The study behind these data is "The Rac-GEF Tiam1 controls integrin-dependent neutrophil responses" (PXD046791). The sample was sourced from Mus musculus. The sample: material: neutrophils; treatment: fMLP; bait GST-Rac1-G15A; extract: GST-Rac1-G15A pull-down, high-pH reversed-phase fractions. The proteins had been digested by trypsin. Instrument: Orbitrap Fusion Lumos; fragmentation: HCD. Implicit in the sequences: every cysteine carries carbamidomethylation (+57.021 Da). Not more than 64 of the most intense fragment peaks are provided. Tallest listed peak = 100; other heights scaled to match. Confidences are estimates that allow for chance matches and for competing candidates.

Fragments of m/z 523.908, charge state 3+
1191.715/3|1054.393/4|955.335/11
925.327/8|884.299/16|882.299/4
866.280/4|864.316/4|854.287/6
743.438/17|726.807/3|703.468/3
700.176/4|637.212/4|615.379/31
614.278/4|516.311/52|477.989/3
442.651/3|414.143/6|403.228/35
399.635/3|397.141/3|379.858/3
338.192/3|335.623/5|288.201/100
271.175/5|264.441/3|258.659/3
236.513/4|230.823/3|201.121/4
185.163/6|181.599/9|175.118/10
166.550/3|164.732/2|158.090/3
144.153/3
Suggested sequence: AEISMLEGAVLDIR, carrying an iron(III) ion in place of three protons (+52.911 Da) at an undetermined site
Confidence in the match: 90%
Next best: none
From protein: Glutathione S-transferase class-mu 26 kDa isozyme (P08515); Neutral mass: 1568.702 Da
What each peak is: 288.20: y2; 516.31: y4; 403.23: y3; 615.38: y5; 743.44: y7; 884.30: b8; 955.34: b9; 175.12: y1; 271.18: y2-NH3; 866.28: b8-H2O; 1054.39: b10; 201.12: IS internal; 258.66: y4 2+; 158.09: y1-NH3